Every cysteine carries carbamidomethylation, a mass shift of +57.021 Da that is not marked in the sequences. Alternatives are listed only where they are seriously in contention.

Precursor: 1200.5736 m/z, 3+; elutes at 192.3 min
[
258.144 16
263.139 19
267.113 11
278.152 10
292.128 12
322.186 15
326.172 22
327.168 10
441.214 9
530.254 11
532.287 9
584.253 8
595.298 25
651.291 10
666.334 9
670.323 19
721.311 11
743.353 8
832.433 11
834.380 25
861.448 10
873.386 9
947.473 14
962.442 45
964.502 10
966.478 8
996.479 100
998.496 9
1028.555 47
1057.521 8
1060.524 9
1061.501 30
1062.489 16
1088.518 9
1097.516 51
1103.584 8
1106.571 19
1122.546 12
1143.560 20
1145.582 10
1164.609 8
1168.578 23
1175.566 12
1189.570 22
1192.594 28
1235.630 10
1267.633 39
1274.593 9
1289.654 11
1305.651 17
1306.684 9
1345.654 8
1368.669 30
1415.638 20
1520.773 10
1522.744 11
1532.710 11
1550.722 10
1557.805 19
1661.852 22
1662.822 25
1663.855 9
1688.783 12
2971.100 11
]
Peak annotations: y2 +MK = 278.152, y3 +Y = 441.214, y5 +TQ = 670.323, y8 +PTQ = 996.479, y9 +T = 1097.516, y11 +GL = 1267.633, y12 +T = 1368.669, b3 +SLG = 258.144, b12 = 1305.651, int(PTQ) = 327.168
Candidate sequences: {"SLGTPGNWEHIINQVGMFSYTGLTPTQTQYMK": "very likely"}
Chemical formula: C161H243N41O49S2 | Precursor mass error: -6.5 ppm | Intensity explained: 27% | Protein: Aspartate aminotransferase (G4VC15) | Precursor neutral mass: 3598.699 Da

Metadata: Sample species: Schistosoma mansoni. Protease used: trypsin.